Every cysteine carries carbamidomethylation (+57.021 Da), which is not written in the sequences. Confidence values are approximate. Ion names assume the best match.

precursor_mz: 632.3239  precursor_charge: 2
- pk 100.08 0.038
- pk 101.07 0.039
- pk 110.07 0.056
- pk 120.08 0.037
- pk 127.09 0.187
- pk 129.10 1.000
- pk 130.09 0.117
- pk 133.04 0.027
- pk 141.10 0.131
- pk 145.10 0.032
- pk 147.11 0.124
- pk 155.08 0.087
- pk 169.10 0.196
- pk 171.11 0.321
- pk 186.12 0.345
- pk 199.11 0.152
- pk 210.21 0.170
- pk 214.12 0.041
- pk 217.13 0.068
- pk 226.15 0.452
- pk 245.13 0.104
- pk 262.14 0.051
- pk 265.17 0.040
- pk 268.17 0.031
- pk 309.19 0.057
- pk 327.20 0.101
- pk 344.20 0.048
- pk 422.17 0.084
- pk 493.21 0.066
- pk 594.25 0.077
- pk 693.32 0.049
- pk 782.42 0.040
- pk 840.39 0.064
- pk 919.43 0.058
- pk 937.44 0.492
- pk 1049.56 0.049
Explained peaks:
147.11: y1 +K
262.14: y2 +D
422.17: y3 +C
493.21: y4 +A
594.25: y5 +T
693.32: y6 +V
840.39: y7 +F
937.44: y8 +P
199.11: b2 +TP
327.20: b3 +K
129.10: y1-H2O
130.09: y1-NH3
919.43: y8-H2O
309.19: b3-H2O
171.11: a2
344.20: int(PFV)
120.08: imm F
133.04: imm C(cam)
Best hit: TPKPFVTACDK 0.99
Molecular formula: C56H90N14O17S | Calculated monoisotopic mass: 1262.6329 Da | Mass error: +0.3 ppm | Matched intensity: 58% | Bond coverage: 9 of 10 | Species: Cupriavidus necator | Order not fixed by the main ion series: T1-P2

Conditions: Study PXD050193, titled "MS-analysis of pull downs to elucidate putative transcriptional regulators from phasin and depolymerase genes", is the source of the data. Species sampled: Cupriavidus necator H16. Experimental condition: strain: Re2058/pCB113 (derived from H16); material: promoter pull-down eluate from crude protein extract; medium: mineral salts medium with canola oil and urea; treatment: promoter DNA pull-down. Proteins were digested with trypsin. Measurements were performed with Q Exactive HF as the instrument. Charge deconvolution was applied to those fragments whose charge was readable.